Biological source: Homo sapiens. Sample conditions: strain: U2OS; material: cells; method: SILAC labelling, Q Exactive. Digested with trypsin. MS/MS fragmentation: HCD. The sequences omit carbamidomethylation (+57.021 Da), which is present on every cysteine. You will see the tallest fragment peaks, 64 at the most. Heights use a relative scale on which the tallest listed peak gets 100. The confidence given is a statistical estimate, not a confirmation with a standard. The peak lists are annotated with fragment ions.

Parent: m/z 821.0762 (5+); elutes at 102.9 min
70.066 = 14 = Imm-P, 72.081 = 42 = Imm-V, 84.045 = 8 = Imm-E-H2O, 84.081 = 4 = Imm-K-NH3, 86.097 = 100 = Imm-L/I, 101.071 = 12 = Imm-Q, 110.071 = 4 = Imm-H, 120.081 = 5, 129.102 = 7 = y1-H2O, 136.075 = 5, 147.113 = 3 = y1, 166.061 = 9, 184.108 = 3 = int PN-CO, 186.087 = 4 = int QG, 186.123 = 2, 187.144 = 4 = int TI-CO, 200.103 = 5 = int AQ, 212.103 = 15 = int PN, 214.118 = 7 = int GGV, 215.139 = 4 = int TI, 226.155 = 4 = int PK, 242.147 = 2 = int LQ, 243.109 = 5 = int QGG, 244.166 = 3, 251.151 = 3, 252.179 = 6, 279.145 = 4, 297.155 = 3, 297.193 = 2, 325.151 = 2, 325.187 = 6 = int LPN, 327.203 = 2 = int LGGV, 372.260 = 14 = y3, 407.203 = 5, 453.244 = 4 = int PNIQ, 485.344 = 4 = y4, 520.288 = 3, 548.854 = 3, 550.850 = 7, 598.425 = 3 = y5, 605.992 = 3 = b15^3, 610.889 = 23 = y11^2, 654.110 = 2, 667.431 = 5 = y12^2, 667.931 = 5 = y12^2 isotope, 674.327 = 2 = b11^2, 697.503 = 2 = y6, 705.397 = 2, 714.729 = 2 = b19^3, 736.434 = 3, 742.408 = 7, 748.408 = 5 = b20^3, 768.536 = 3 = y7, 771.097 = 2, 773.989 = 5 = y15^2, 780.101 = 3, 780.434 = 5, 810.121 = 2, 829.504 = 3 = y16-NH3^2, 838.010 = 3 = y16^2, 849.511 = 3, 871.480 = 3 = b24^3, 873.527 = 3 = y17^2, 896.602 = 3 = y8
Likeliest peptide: (ac)-HLQLAVRNDEELNKLLGGVTIAQGGVLPNIQAVLLPKK
Assignment confidence: strong
Competing matches: none found
Modified residues: acetylation on the N-terminus
Chemical formula: C184H314N52O53
Precursor error: -0.7 ppm
Share of listed intensity explained: 79%
Measured neutral mass: 4100.345 Da
Order taken from the database: H1-E11, L12-L15, L16-V19, G25-V26, P28-I30, P36-K37